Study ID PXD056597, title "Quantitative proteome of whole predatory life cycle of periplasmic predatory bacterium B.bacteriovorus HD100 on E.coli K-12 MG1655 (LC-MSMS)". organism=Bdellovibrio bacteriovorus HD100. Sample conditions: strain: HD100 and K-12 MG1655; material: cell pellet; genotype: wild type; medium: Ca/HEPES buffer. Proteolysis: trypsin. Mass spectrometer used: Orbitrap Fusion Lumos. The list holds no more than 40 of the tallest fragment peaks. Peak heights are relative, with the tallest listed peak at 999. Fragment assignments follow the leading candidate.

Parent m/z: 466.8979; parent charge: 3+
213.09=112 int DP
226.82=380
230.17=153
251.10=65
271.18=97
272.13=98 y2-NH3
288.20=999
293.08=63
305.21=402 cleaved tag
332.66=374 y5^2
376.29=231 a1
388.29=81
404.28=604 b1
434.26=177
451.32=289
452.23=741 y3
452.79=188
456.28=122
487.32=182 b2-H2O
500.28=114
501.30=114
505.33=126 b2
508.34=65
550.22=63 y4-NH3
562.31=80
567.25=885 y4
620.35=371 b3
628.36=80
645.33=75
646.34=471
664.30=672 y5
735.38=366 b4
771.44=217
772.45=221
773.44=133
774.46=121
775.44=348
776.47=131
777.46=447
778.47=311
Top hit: (tmtpro)-VTDDPDYNR (very high)
Modified residues: a TMTpro tag on the N-terminus; Monoisotopic mass: 1397.6748 Da; Precursor error: -2.1 ppm; Matched intensity: 49%; Bonds covered: 6 of 8; Protein's organism: Bdellovibrio bacteriovorus; Measured neutral mass: 1397.672 Da; Order not fixed by the main ion series: Y7-R9